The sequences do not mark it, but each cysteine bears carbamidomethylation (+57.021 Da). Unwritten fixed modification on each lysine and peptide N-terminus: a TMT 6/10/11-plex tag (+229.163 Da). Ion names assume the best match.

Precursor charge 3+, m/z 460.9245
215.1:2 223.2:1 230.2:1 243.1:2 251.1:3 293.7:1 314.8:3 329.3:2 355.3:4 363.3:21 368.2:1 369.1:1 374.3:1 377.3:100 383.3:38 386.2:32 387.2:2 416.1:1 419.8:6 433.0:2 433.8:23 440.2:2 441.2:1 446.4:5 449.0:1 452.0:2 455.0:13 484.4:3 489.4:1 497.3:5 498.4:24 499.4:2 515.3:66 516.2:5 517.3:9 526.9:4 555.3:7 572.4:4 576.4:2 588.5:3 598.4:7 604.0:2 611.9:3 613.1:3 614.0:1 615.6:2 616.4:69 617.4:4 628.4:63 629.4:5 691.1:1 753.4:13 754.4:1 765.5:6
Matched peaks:
ion	m/z
y6++	314.8
y3	329.3
b4++	377.3
y7++	383.3
y4	386.2
y4 isotope	387.2
b5++	433.8
parent-H2O+++	455.0
y5-H2O	497.3
b6++	498.4
y5	515.3
y5 isotope	516.2
b2	517.3
b7++	526.9
b8++	555.3
a3	588.5
b3-H2O	598.4
b3	616.4
b3 isotope	617.4
y6	628.4
y6 isotope	629.4
b4	753.4
b4 isotope	754.4
y7	765.5
What it could be:
1. WTVHLEGGPR [0.99]
Chemical formula: C60[13C]4H98N17[15N]O16; Calculated monoisotopic mass: 1379.7513 Da; Mass error: +0.3 ppm; Explained intensity: 86%; Protein: Kelch domain-containing protein 3 (KLHDC3, Q9BQ90); Residues: 4-13; Precursor neutral mass: 1379.752 Da

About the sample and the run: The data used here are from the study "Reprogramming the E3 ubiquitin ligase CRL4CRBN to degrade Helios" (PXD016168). This one is from Homo sapiens. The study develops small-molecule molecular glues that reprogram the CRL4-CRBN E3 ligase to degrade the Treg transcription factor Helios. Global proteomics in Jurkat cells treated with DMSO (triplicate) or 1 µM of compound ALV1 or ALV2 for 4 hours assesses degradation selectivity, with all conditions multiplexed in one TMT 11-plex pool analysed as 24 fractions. Protease used: trypsin. Instrument used: Orbitrap Fusion Lumos. Fragmentation used: CID. Fragment masses are of low resolution, good to about 0.5 m/z.